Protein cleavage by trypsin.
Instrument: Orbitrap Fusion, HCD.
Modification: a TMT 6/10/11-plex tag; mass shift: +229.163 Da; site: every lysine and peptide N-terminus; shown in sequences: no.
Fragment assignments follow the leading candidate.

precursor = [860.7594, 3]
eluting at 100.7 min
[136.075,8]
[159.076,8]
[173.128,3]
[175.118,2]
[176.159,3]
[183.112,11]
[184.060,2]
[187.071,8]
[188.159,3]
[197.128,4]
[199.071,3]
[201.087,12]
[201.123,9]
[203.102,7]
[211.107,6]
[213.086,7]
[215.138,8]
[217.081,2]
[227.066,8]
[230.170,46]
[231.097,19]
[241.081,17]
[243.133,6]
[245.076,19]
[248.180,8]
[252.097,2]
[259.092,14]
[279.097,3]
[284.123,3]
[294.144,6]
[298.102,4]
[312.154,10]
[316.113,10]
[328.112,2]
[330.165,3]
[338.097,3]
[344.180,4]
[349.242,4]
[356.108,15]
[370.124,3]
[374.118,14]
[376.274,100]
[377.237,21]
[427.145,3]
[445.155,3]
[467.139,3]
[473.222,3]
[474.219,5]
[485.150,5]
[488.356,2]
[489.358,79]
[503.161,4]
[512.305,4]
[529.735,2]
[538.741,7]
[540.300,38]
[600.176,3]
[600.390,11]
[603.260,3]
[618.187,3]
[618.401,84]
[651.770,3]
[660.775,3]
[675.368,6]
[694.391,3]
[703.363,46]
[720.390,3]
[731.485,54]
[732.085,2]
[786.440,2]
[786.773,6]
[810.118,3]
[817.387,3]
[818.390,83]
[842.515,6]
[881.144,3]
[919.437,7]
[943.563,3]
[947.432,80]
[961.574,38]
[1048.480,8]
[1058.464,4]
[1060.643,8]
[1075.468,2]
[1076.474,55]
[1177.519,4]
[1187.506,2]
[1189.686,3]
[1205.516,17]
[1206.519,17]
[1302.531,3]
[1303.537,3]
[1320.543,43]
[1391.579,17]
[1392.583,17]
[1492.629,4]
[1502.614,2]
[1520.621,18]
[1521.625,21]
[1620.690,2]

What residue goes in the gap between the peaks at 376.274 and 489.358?
The distance between the peaks is 113.084, which fits the residue mass of leucine or isoleucine (L/I), 113.084.

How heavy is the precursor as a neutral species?
Take the m/z, subtract 1.00728, multiply what remains by 3, and you get 2579.256 Da.

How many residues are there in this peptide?
Residues: 17.

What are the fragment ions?
376.274 is y1; 618.401 is y3; 818.390 is b4; 947.432 is b5; 489.358 is y2; 1076.474 is b6; 731.485 is y4; 703.363 is b3; 230.170 is cleaved tag; 1320.543 is b8; 540.300 is b2; 961.574 is y6; 377.237 is b1; 1521.625 is b10 13C; 245.076 is int(DE); 231.097 is int(TE); 1520.621 is b10; 1392.583 is b9 13C; 1206.519 is b7 13C; 1205.516 is b7; 241.081 is int(EE-H2O); 1391.579 is b9; 356.108 is int(DEE-H2O); 259.092 is int(EE); 374.118 is int(DEE); 201.087 is int(AE); 600.390 is y3-H2O; 183.112 is int(VT-H2O); 312.154 is int(EVT-H2O); 316.113 is int(EDA); 201.123 is int(VT); 1048.480 is a6; 187.071 is int(DA); 227.066 is int(DE-H2O); 136.075 is Y immonium; 215.138 is int(EI-CO); 1060.643 is y7; 159.076 is int(DA-CO); 213.086 is int(TE-H2O); 203.102 is int(TE-CO); 919.437 is a5; 243.133 is int(EI); 842.515 is y5-H2O; 675.368 is a3; 349.242 is a1; 1058.464 is b6-H2O; 1492.629 is a10; 298.102 is int(EDA-H2O); 344.180 is int(TEI); 512.305 is a2; 1177.519 is a7; 503.161 is int(DEEE); 1303.537 is b8-H2O 13C; 1302.531 is b8-H2O; 330.165 is int(EVT); 1189.686 is y8; 279.097 is int(YD); 445.155 is int(EEDA); 473.222 is int(TEIE); 943.563 is y6-H2O; 173.128 is int(VT-CO); 217.081 is int(DE-CO); 1502.614 is b10-H2O; 1187.506 is b7-H2O

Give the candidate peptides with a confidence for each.
FYYDEEEDAEVTEIEIK, 99%

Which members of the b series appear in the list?
b1, b2, b3, b4, b5, b6, b7, b8, b9 and b10.